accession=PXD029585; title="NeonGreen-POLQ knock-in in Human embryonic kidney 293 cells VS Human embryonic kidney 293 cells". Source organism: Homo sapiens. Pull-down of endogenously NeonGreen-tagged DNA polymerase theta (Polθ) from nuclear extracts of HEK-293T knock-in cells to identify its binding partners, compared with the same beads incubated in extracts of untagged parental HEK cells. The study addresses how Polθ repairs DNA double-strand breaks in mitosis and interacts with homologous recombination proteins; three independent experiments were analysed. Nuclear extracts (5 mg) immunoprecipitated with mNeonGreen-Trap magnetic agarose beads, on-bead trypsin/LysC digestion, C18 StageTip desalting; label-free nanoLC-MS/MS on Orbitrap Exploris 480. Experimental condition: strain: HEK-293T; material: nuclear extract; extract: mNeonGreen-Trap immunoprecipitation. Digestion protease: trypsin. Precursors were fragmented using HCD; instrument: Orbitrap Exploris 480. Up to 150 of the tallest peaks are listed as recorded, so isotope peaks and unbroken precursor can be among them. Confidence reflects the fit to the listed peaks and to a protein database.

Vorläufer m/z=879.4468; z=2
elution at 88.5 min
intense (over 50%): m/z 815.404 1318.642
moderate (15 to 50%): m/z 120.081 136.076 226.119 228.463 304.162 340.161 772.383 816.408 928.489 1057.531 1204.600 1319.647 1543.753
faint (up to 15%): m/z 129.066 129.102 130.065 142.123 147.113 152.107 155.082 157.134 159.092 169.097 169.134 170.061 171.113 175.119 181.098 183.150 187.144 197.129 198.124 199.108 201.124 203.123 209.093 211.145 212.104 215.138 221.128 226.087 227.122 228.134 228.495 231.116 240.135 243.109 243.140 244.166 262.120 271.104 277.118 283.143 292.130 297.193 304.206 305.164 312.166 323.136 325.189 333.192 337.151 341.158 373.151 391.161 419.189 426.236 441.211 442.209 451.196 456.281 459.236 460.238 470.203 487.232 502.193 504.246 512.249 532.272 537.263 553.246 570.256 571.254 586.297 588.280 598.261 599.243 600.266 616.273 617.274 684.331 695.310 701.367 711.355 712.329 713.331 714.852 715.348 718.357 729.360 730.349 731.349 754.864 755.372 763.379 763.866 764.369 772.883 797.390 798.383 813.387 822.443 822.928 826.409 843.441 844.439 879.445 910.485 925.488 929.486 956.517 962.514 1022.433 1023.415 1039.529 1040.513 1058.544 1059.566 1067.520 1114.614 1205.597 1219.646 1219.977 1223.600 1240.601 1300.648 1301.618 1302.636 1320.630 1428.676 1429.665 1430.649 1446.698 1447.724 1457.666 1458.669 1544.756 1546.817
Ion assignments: 815.404 = y6 | 1318.642 = y10 | 226.119 = PQ internal | 304.162 = y2 | 1057.531 = y8 | 928.489 = y7 | 1204.600 = y9 | 1319.647 = y10 13C | 340.161 = PQN internal | 772.383 = y12^2 | 816.408 = y6 13C | 1543.753 = y12 | 120.081 = Imm-F | 616.273 = PQNFE internal | 175.119 = y1 | 198.124 = PQ-28 internal | 929.486 = y7 13C | 1446.698 = y11 | 1205.597 = y9 13C | 763.866 = y12-17^2 | 772.883 = y12^2 13C | 187.144 = a2 | 1429.665 = y11-17 | 879.445 = parent^2 | 487.232 = PQNF internal | 729.360 = PQNFEL internal | 1301.618 = y10-17 | 419.189 = y3 | 1544.756 = y12 13C | 718.357 = y5 | 701.367 = b6 | 1039.529 = y8-18 | 215.138 = b2 | 798.383 = y6-17 | 532.272 = y4 | 183.150 = LP-28 internal | 764.369 = y12-17^2 13C | 714.852 = y11-18^2 | 159.092 = Imm-W | 243.109 = QN internal | 391.161 = NFE internal | 715.348 = y11-18^2 13C | 305.164 = y2 13C | 181.098 = TP-18 internal | 262.120 = NF internal | 211.145 = LP internal | 684.331 = b6-17 | 373.151 = NFE-18 internal | 504.246 = NFEL internal | 277.118 = FE internal | 227.122 = PQ internal 13C | 171.113 = TP-28 internal | 512.249 = PWLD internal | 197.129 = b2-18 | 199.108 = TP internal | 797.390 = y6-18 | 441.211 = TPQN internal | 617.274 = PQNFE internal 13C | 1040.513 = y8-17 | 763.379 = y12-18^2 | 537.263 = b5-17 | 910.485 = y7-18
Candidate sequences:
* LTPQNFELPWLDER (confidence 0.99)
Theoretical neutral mass: 1756.8784 Da
Matched intensity: 74%
From protein: Male-specific lethal 1 homolog (MSL1, Q68DK7)
Location: 582-595
Taxon: Homo sapiens
Measured neutral mass: 1756.879 Da
Order not shown by the fragments: L1-T2